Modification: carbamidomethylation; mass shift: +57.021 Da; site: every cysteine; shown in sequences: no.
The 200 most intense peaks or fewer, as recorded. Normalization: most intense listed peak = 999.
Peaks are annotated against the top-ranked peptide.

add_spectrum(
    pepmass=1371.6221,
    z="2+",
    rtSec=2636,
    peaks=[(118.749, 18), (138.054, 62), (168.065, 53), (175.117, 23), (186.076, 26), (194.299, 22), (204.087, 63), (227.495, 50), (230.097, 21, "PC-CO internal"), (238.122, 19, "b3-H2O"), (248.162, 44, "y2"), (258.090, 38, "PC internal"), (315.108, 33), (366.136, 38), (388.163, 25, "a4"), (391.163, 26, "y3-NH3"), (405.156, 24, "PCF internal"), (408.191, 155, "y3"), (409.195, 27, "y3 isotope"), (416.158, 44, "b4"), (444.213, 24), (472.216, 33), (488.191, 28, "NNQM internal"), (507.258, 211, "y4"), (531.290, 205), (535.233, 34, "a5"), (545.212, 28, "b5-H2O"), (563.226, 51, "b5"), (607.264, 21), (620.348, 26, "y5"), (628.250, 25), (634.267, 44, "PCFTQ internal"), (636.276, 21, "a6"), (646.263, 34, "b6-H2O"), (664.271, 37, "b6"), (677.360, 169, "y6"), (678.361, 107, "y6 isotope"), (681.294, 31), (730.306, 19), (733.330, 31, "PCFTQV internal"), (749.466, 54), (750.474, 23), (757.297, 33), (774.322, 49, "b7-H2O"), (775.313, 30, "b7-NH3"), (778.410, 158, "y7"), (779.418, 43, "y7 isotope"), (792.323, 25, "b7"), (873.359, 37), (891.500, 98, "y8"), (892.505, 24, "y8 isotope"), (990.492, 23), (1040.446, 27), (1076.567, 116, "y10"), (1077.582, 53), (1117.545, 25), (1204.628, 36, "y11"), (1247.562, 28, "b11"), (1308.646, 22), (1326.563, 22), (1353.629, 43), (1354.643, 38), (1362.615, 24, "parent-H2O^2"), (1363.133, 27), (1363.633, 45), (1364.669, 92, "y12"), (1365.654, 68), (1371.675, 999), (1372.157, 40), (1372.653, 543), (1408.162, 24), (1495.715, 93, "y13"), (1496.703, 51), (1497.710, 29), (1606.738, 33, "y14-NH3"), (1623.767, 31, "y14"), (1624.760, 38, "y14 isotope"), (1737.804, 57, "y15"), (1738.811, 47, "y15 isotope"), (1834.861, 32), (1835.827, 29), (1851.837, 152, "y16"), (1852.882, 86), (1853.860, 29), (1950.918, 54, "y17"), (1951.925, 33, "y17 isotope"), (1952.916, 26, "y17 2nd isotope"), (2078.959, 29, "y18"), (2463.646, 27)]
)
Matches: {"TGPCFTQVNNQMCQGQLTGIVCTK": 0.99}
Modified residues: only the fixed ones | Molecular formula: C112H184N34O38S4 | Calculated monoisotopic mass: 2741.2394 Da | Cleavages seen: 18 of 23 | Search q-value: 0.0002 | Protein: Fibrillin-2 (FBN2, F1MTZ4) | Residues the ladder does not order: T1-C4, G15-Q16, T23-K24

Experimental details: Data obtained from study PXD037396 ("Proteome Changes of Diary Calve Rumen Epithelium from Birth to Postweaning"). The sample was obtained from Bos taurus. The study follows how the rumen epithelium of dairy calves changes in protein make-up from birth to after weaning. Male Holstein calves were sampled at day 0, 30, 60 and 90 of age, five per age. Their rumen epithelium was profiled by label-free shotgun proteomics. Experimental condition: strain: Holstein; material: rumen epithelium. Digestion: trypsin. Note that the data were acquired on Q Exactive HF with HCD fragmentation.